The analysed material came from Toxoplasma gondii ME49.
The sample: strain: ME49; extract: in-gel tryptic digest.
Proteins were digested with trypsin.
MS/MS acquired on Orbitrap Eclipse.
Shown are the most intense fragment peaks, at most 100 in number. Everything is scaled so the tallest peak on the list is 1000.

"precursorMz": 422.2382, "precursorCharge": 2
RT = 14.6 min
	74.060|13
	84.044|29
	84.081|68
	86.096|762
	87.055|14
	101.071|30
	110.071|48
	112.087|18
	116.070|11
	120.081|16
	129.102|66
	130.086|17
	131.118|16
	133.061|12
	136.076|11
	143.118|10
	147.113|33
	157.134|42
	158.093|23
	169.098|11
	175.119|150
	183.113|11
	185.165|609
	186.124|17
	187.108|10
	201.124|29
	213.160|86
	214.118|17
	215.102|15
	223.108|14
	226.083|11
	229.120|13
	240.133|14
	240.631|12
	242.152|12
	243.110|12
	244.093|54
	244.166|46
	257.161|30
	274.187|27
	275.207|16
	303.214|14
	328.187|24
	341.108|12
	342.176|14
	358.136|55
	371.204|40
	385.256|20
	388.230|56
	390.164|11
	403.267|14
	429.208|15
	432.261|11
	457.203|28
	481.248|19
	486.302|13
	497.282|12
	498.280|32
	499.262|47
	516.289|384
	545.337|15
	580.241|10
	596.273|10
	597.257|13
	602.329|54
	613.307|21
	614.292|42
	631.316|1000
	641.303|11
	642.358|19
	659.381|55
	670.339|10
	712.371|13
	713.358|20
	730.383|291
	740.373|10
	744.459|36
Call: LVDQNVR
Reliability: 0.99
Modified residues: none
Formula: C35H62N12O12
Share of listed intensity explained: 81%
Backbone bonds with an ion: 6 of 6
Source protein: Bacterial alpha-2-macroglobulin MG10 domain-containing protein (TGME49_215910, A0A125YHY7)
Residues: 1792-1798
Observed mass: 842.462 Da
Order taken from the database: none
What each peak is: Imm-Q-NH3 (84.044), Imm-L/I (86.096), Imm-N (87.055), Imm-Q (101.071), Imm-R-NH3 (112.087), y1-NH3 (158.093), y1 (175.119), a2 (185.165), int(NV-CO) (186.124), int(VD-CO) (187.108), b2 (213.160), int(NV) (214.118), int(VD) (215.102), int(QN) (243.110), int(DQ) (244.093), y2-NH3 (257.161), y2 (274.187), b3 (328.187), int(QNV) (342.176), int(DQN) (358.136), y3-NH3 (371.204), y3 (388.230), int(VDQN) (457.203), y4-H2O (498.280), y4-NH3 (499.262), y4 (516.289), y5-H2O (613.307), y5-NH3 (614.292), y5 (631.316), y6-H2O (712.371), y6-NH3 (713.358), y6 (730.383)